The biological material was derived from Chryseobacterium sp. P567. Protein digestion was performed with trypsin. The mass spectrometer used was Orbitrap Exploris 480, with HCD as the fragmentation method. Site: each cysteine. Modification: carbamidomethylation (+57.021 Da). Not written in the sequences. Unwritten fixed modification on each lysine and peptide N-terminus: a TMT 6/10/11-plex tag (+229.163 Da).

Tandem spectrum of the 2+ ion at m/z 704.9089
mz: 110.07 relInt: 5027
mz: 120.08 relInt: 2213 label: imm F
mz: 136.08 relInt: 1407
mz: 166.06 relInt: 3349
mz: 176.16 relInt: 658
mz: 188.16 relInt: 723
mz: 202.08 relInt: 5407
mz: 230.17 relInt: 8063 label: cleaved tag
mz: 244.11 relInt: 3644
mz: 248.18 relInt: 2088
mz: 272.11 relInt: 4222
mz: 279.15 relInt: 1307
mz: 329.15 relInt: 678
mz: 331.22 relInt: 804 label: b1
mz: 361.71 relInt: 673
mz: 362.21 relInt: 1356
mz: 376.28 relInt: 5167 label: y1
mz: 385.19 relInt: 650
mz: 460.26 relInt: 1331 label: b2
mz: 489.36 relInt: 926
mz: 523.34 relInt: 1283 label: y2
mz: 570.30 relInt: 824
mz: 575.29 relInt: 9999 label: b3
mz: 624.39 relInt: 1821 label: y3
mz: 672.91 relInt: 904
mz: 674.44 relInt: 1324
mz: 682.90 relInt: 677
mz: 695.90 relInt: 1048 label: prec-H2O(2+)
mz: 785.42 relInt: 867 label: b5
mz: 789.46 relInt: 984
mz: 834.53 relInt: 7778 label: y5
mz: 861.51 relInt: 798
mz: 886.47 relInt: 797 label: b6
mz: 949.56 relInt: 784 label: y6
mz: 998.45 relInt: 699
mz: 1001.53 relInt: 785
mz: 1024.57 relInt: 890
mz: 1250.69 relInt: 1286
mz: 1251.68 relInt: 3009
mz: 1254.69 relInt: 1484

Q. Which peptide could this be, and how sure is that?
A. TEDPLTFK
ID confidence: very high, 99%